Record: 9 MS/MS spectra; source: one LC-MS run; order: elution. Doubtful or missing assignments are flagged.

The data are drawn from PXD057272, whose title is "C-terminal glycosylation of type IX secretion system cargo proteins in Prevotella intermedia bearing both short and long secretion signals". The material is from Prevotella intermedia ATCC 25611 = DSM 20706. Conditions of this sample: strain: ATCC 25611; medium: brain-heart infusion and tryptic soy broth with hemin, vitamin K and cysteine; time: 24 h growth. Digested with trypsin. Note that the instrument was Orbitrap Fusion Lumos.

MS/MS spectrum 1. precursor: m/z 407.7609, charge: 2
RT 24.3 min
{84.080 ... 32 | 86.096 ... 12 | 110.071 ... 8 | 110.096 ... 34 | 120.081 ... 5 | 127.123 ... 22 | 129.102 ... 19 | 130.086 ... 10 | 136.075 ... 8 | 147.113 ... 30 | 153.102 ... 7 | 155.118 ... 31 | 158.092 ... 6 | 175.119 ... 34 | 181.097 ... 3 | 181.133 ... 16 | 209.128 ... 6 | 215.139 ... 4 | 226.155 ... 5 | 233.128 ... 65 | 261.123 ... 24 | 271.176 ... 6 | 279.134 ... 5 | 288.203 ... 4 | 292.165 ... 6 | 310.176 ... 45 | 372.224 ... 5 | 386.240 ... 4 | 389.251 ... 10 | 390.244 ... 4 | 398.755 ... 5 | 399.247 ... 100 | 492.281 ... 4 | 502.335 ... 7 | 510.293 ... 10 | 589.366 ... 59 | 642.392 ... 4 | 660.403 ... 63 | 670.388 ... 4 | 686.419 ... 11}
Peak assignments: 175.12 is y1+ +R, 288.20 is y2+ +I, 389.25 is y3+ +T, 502.34 is y4+ +I, 589.37 is y5+ +S, 660.40 is y6+ +A, 155.12 is b1+ +(+26)-K, 226.16 is b2+ +A, 158.09 is y1-NH3+, 271.18 is y2-NH3+, 372.22 is y3-NH3+, 642.39 is y6-H2O+, 209.13 is b2-NH3+, 510.29 is b5-NH3+, 127.12 is a1+, 398.76 is p-H2O++, 399.25 is p-NH3++, 215.14 is internal IT, 84.08 is K-NH3 immonium, 86.10 is L/I immonium
Rank 1: (+26)-KASITIR [very likely]
Monoisotopic mass: 813.5072 Da
Order not shown by the fragments: none

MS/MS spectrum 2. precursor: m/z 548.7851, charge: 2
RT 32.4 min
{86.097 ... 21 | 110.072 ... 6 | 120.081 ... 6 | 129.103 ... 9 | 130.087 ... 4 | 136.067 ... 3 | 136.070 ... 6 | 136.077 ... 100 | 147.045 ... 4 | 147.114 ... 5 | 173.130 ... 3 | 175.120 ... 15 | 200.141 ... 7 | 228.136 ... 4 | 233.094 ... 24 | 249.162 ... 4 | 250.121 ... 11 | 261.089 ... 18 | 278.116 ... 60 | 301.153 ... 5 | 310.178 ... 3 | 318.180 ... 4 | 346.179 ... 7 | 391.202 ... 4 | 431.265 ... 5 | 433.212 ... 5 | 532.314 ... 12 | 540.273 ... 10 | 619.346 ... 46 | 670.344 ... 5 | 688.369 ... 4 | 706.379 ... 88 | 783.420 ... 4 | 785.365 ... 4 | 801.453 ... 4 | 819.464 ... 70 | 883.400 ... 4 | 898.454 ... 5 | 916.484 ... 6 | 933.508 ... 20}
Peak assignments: 175.12 is y1+ +R, 318.18 is y2+ +E(me), 431.27 is y3+ +I, 532.31 is y4+ +T, 619.35 is y5+ +S, 310.18 is y5++, 706.38 is y6+ +S, 819.46 is y7+ +L, 933.51 is y8+ +N, 278.12 is b2+ +YN, 391.20 is b3+ +L, 301.15 is y2-NH3+, 688.37 is y6-H2O+, 801.45 is y7-H2O+, 916.48 is y8-NH3+, 261.09 is b2-NH3+, 250.12 is a2+, 540.27 is p-NH3++, 200.14 is internal NL-CO, 228.14 is internal NL, 86.10 is L/I immonium, 136.08 is Y immonium
Rank 1: YNLSSTIE(me)R [very likely]
Elemental formula: C47H77N13O17
Monoisotopic mass: 1095.5560 Da
Order not shown by the fragments: none

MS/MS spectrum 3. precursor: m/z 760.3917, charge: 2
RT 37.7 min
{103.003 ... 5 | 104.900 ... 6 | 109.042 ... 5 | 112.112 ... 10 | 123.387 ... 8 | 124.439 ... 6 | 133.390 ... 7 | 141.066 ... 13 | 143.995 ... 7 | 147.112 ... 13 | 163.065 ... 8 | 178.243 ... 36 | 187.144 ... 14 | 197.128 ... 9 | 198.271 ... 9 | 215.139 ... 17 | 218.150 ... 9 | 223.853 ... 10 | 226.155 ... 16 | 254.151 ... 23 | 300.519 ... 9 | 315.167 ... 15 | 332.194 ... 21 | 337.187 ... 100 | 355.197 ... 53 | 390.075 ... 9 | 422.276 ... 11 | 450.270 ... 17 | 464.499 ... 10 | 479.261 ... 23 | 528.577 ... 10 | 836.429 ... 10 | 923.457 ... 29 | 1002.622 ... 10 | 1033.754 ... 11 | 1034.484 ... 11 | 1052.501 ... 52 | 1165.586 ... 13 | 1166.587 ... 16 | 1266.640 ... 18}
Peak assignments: 147.11 is y1+ +K, 218.15 is y2+ +A, 332.19 is y3+ +N, 479.26 is y4+ +F, 836.43 is y8+, 923.46 is y9+ +S, 1052.50 is y10+ +E, 1165.59 is y11+ +I, 1266.64 is y12+ +T, 141.07 is b2+ +(+26)-GG, 254.15 is b3+ +I, 355.20 is b4+ +T, 315.17 is y3-NH3+, 1034.48 is y10-H2O+, 337.19 is b4-H2O+, 450.27 is b5-H2O+, 226.16 is a3+, 187.14 is internal IT-CO, 197.13 is internal IT-H2O, 215.14 is internal IT, 1166.59 is y11+ isotope
Rank 1: (+26)-GGITIESTNAAFNAK [very likely]
Monoisotopic mass: 1518.7678 Da
Order not shown by the fragments: G1-G2, T8-A11

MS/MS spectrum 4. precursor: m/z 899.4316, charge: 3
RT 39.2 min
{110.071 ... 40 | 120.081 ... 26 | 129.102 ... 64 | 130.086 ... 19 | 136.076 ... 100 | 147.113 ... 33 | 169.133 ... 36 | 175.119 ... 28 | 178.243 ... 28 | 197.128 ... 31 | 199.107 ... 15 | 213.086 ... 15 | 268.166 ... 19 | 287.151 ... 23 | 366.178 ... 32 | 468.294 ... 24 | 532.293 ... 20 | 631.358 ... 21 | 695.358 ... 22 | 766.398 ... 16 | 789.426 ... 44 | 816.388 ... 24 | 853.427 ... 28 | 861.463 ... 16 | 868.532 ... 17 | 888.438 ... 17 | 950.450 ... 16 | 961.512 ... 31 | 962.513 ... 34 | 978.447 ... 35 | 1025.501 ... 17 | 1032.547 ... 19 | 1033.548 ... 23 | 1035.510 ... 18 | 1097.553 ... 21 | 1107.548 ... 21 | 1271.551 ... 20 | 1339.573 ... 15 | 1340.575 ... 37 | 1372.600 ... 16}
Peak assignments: 175.12 is y1+ +R, 532.29 is y4+ +PLM(ox), 695.36 is y5+ +Y, 766.40 is y6+ +A, 853.43 is y7+ +S, 978.45 is b8+, 468.29 is y4-CH4SO+, 631.36 is y5-CH4SO+, 789.43 is y7-CH4SO+, 287.15 is b2-NH3+, 1339.57 is b11-H2O+, 1340.58 is b11-NH3+, 950.45 is a8+, 120.08 is F immonium, 136.08 is Y immonium
Rank 1: FRPNEGNYYESPIATTSAYPLM(ox)R with an M+3 precursor [very likely]; FRPNEGNYYESPIATTSAYP(ox)LMR with an M+3 precursor [long shot]
The fragments leave the site open.
Elemental formula: C120H177N31O38S
Monoisotopic mass: 2692.2592 Da
Order not shown by the fragments: F1-Y8, Y9-T16, P20-M22

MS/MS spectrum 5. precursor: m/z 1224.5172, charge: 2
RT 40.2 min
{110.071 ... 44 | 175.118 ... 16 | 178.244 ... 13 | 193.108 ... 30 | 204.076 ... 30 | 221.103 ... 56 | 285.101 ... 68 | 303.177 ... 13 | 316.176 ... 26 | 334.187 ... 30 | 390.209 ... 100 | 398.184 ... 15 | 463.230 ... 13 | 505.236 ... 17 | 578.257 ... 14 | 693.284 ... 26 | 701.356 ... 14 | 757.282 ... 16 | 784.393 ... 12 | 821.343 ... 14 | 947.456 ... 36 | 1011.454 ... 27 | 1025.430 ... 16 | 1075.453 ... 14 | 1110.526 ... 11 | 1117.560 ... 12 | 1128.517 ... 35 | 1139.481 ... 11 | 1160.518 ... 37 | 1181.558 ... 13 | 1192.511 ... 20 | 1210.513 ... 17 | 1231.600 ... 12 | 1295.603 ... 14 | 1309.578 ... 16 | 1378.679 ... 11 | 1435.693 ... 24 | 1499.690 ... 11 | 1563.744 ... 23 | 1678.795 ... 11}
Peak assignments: 175.12 is y1+ +R, 303.18 is y3+ +GA, 390.21 is y4+ +S, 505.24 is y5+ +D, 1075.45 is y9+, 285.10 is b2+ +HM(ox), 398.18 is b3+ +I, 757.28 is b6+ +EDD, 221.10 is b2-CH4SO+, 334.19 is b3-CH4SO+, 463.23 is b4-CH4SO+, 578.26 is b5-CH4SO+, 693.28 is b6-CH4SO+, 821.34 is b7-CH4SO+, 1025.43 is b9-CH4SO+, 1139.48 is b10-CH4SO+, 1210.51 is b11-CH4SO+, 1309.58 is b12-CH4SO+, 1192.51 is p-CH4SO++, 110.07 is H immonium
Rank 1: HM(ox)IEDDQGFNAVYM(diox)MLDSGAR [long shot]; HM(ox)IEDDQGFNAVYMM(diox)LDSGAR [long shot]
The fragments leave the site open.

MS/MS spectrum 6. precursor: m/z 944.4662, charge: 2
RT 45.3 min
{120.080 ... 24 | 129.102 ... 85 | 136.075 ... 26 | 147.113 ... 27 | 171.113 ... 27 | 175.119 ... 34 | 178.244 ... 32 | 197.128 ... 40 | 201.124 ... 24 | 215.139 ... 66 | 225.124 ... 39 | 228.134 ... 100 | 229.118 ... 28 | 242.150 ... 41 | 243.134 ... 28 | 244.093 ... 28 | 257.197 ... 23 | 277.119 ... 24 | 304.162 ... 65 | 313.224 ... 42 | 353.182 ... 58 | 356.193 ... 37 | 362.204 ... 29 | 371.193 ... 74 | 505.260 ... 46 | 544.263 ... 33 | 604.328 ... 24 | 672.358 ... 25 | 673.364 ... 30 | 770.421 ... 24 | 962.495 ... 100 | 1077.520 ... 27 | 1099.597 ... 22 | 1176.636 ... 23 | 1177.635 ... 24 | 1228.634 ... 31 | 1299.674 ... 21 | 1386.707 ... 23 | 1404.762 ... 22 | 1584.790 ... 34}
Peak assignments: 175.12 is y1+ +R, 770.42 is y6+, 1099.60 is y9+ +SQ(deam)I, 1228.63 is y10+ +E, 1299.67 is y11+ +A, 1386.71 is y12+ +S, 229.12 is b2+ +VE, 201.12 is a2+, 120.08 is F immonium, 136.08 is Y immonium
Rank 1: VEDTGSAESQ(deam)IALFTYR [toss-up]

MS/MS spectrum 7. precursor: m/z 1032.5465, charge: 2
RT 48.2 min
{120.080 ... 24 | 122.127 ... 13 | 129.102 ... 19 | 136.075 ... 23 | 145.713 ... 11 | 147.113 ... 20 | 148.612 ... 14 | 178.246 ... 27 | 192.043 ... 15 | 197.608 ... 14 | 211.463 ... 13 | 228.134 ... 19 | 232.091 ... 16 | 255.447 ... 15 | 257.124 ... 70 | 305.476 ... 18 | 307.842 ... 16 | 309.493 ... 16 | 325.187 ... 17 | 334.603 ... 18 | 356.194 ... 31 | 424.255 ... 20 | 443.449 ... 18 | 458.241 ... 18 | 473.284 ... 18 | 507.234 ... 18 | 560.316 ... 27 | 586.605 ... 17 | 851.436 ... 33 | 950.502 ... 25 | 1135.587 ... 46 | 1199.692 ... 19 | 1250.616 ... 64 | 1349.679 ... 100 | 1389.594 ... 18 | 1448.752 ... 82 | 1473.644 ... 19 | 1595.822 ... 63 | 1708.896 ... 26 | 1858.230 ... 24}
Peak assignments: 473.28 is y4+, 560.32 is y5+ +S, 851.44 is y7+ +YQ, 950.50 is y8+ +V, 1135.59 is y10+ +NA, 1250.62 is y11+ +D, 1349.68 is y12+ +V, 1448.75 is y13+ +V, 1595.82 is y14+ +F, 1708.90 is y15+ +L, 257.12 is b3+ +AGQ, 356.19 is b4+ +V, 228.13 is internal QV, 120.08 is F immonium, 136.08 is Y immonium
Rank 1: AGQVLFVVDNAVYQSAVRQ [near certain]
Elemental formula: C92H146N26O28
Monoisotopic mass: 2063.0800 Da
Order not shown by the fragments: A1-Q3, N10-A11, Y13-Q14, A16-Q19

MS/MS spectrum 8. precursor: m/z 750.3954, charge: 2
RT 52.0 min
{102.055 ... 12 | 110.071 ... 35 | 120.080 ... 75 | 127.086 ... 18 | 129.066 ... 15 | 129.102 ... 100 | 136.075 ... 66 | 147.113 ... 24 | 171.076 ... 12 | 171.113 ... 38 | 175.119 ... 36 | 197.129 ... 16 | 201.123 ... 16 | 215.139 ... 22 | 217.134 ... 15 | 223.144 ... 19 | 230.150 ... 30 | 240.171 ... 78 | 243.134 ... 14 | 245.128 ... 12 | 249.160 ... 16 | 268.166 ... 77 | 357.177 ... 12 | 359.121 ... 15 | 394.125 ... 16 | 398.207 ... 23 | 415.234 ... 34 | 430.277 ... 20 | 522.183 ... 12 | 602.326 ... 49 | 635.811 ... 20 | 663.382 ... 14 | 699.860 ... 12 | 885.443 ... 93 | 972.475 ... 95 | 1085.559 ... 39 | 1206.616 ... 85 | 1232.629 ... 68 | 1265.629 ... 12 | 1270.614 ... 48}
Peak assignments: 175.12 is y1+ +R, 430.28 is y4+ +LAA, 602.33 is y6+ +GD, 885.44 is y9+ +PAD, 972.48 is y10+ +S, 1085.56 is y11+ +I, 1232.63 is y12+ +F, 268.17 is b2+ +(+26)-QI, 415.23 is b3+ +F, 398.21 is b3-NH3+, 127.09 is a1+, 240.17 is a2+, 201.12 is internal IS, 357.18 is internal GDLA, 359.12 is internal ADGD, 120.08 is F immonium
Rank 1: (+26)-QIFISPADGDLAAR [toss-up]

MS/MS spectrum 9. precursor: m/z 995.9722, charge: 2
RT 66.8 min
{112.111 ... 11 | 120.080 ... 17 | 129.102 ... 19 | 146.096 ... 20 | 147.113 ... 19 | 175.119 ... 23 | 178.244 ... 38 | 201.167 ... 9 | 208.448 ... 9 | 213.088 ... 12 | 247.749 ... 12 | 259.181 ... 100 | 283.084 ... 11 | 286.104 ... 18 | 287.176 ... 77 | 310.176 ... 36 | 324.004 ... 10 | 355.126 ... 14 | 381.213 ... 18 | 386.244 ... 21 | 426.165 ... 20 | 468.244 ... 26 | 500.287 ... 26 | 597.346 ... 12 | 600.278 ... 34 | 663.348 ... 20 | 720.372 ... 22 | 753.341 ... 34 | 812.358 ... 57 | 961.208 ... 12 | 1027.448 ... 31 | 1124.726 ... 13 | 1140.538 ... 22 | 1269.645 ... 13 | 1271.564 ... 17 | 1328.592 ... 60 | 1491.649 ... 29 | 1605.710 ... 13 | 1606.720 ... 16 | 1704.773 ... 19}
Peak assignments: 175.12 is y1+ +R, 600.28 is y4+ +FYD, 812.36 is y6+ +PD, 1027.45 is y8+ +SQ, 1140.54 is y9+ +L, 1271.56 is y10+ +M, 1328.59 is y11+ +G, 1491.65 is y12+ +Y, 1605.71 is y13+ +N, 1704.77 is y14+ +V, 287.18 is b2+ +(+26)-LF, 386.24 is b3+ +V, 500.29 is b4+ +N, 663.35 is b5+ +Y, 720.37 is b6+ +G, 112.11 is a1+, 259.18 is a2+, 213.09 is internal PD, 426.17 is internal DFY, 120.08 is F immonium, 1606.72 is y13+ isotope
Rank 1: (+26)-LFVNYGMLSQPDFYDR [very likely]
Monoisotopic mass: 1989.9295 Da
Order not shown by the fragments: L1-F2, S9-Q10, P11-D12, F13-D15